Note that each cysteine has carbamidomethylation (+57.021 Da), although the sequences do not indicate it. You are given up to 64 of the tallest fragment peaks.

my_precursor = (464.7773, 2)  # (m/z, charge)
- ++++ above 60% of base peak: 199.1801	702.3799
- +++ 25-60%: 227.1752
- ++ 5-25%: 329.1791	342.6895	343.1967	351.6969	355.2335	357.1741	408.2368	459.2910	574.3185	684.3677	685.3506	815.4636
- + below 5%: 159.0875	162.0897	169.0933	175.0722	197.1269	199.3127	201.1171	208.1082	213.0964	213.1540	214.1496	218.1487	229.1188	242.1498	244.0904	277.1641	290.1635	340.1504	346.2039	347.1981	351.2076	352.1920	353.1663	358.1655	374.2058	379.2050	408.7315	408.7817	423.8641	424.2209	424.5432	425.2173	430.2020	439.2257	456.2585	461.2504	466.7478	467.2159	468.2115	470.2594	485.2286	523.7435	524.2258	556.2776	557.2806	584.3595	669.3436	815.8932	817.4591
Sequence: IIQDLQAK
Reliability: very high, 99%
Alternatives: none
Modified residues: none
Monoisotopic mass: 927.5389 Da
Mass error: +1.2 ppm
Bonds covered: 6 of 7
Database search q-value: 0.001
Observed mass: 927.540 Da
Ions assigned: a2 199.1801 | y2 218.1487 | b2 227.1752 | int. DL 229.1188 | int. IQ 242.1498 | int. QD 244.0904 | y3-NH3 329.1791 | y6-H2O++ 342.6895 | y3 346.2039 | y6++ 351.6969 | b3 355.2335 | int. IQD 357.1741 | y7++ 408.2368 | p-NH3++ 456.2585 | y4 459.2910 | b4 470.2594 | y5 574.3185 | y6-H2O 684.3677 | y6-NH3 685.3506 | y6 702.3799 | y7 815.4636

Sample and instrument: This one is from Akkermansia muciniphila ATCC BAA-835. Digestion enzyme: trypsin.